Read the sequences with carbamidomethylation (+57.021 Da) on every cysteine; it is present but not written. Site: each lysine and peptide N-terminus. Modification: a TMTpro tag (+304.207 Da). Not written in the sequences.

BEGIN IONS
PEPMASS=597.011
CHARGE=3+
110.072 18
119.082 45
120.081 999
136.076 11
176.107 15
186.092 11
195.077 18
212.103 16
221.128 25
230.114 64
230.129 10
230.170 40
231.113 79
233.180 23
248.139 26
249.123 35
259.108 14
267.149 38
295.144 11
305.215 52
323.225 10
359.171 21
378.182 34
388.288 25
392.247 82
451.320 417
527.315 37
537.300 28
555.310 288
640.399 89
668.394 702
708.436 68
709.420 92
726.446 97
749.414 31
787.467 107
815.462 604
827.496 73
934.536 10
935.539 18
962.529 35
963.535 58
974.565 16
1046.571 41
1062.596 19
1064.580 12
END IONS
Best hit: SYLFFTQFK
Match probability: 99%
Elemental formula: C76[13C]14H131N13[15N]4O20
Calculated monoisotopic mass: 1788.0107 Da
Matched intensity: 89%
Backbone bonds with an ion: 7 of 8
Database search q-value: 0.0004
From protein: Myeloid-derived growth factor isoform X1 (MYDGF, A0A9F5J0U3)
Residues: 139-147
Organism: Python bivittatus
Peak annotations: 120.08 is immonium F, 136.08 is immonium Y, 212.10 is internal TQ-18, 221.13 is internal FT-28, 230.11 is internal TQ, 231.11 is internal FT-18, 249.12 is internal FT, 267.15 is internal FF-28, 295.14 is internal FF, 305.22 is cleaved tag, 392.25 is b1, 451.32 is y1, 527.32 is a2, 537.30 is b2-18, 555.31 is b2, 640.40 is a3, 668.39 is b3, 708.44 is y3-18, 709.42 is y3-17, 726.45 is y3, 787.47 is a4, 815.46 is b4, 827.50 is y4, 934.54 is a5, 962.53 is b5, 974.57 is y5

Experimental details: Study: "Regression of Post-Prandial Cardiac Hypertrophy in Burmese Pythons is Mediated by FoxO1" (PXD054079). The specimen is from Python bivittatus. Sample conditions: material: heart ventricle tissue; mixed: pooled feeding timepoints (TMT multiplex). Proteolysis was carried out with trypsin. Spectra were acquired on Q Exactive HF-X. The peak lists were processed by MaxQuant, which moves fragments of known charge to their 1+ m/z.